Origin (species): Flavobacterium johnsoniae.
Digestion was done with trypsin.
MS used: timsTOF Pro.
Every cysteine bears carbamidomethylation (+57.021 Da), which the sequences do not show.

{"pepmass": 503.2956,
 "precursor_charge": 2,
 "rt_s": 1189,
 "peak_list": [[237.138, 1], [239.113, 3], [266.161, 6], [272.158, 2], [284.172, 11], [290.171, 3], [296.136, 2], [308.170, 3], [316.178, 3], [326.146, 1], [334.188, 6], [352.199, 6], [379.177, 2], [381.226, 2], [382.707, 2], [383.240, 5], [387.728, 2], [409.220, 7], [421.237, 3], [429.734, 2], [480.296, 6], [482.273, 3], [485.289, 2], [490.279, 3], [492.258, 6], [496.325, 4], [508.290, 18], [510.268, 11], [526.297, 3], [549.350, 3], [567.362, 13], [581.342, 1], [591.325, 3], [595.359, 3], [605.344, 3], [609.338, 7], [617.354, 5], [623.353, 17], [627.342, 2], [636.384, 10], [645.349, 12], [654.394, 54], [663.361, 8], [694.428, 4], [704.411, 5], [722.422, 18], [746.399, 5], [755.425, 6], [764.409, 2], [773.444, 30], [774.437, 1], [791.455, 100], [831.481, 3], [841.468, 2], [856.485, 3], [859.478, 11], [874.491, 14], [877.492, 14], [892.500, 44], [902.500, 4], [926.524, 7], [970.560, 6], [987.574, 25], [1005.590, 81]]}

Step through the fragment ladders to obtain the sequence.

Neutral mass 1004.577 Da (precursor m/z 503.2956, 2+).

Stepping through the y ions from the C-terminus, beginning from water plus a proton (19.018):
y2 284.172: +265.154 = a gap, perhaps H + K
y3 383.240: +99.068 = V
y4 496.325: +113.085 = L/I
y5 567.362: +71.037 = A
y6 654.394: +87.032 = S
y7 791.455: +137.061 = H
y8 892.500: +101.045 = T
From: last y ion; to: whole peptide (MH+); difference: 113.08 = L/I

b series | from N-terminus | start H+ (1.007):
b 352.199: +351.192 = a gap that this step does not resolve
b 510.268: +158.069 = a gap, perhaps A + S, or G + T
b 623.353: +113.085 = L/I
b 722.422: +99.069 = V
b 859.478: +137.056 = H
What remains between the final b ion and the whole peptide (MH+, less water)? 128.10 = K

The sequence assigned to this spectrum is LTHSALVHK, and its computed mass is 1004.577 Da. Caveat: nothing in these steps tells L from I.

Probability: 0.99
Labelled peaks:
239.11	TH internal
266.16	y2-H2O+
284.17	y2+
296.14	HSA internal
326.15	THS internal
334.19	b3-H2O+
352.20	b3+
383.24	y3+
409.22	HSAL internal
421.24	b8-H2O++
482.27	a5+
492.26	b5-H2O+
496.33	y4+
510.27	b5+
567.36	y5+
595.36	a6+
605.34	b6-H2O+
623.35	b6+
636.38	y6-H2O+
654.39	y6+
694.43	a7+
704.41	b7-H2O+
722.42	b7+
773.44	y7-H2O+
791.46	y7+
831.48	a8+
841.47	b8-H2O+
859.48	b8+
874.49	y8-H2O+
892.50	y8+
1005.59	prec+